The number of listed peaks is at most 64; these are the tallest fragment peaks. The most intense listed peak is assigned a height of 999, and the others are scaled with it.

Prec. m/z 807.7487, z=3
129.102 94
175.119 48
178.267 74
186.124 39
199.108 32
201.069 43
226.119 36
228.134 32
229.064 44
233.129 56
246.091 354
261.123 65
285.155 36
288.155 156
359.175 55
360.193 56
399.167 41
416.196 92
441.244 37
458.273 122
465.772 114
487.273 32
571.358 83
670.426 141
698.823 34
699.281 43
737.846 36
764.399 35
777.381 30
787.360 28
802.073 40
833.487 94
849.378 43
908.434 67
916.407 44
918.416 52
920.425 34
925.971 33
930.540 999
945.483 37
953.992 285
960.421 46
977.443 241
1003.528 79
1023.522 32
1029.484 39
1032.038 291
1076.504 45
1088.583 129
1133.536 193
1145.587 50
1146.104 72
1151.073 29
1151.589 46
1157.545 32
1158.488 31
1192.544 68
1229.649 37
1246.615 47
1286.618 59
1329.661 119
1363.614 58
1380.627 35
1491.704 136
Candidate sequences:
* MNLGVGAYRDDNGKPYVLPSVR (0.99)
Mods: none | Chemical formula: C106H169N31O32S | Calculated mass: 2420.2271 Da | Matched intensity: 65% | Backbone bonds with an ion: 12 of 21 | Protein match: Aspartate aminotransferase, mitochondrial (Got2, P05202) | Organism: Mus musculus | Precursor neutral mass: 2420.224 Da
Annotation: y8 (930.540) | b2 (246.091) | y19++ (1032.038) | y17++ (953.992) | y6 (670.426) | b14 (1491.704) | y20++ (1088.583) | y4 (458.273) | y8++ (465.772) | y7 (833.487) | b4 (416.196) | y5 (571.358) | y18++ (1003.528) | b11 (1192.544) | PY internal (261.123) | b13 (1363.614) | PYV internal (360.193) | PY-CO internal (233.129) | b3 (359.175) | y1 (175.119) | b2-NH3 (229.064) | b4-NH3 (399.167) | p-NH3+++ (802.073) | GK internal (186.124) | y17-NH3++ (945.483) | y4-NH3 (441.244) | b14-NH3++ (737.846) | NLG internal (285.155) | NL internal (228.134) | y19-NH3++ (1023.522)

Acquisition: This sample is of Mus musculus origin. Experimental condition: material: kidney; time: adult; extract: 80S ribosome (monosome) proteins. Peptides were produced with trypsin as the protease. Spectra were recorded on Orbitrap Fusion Lumos using HCD fragmentation.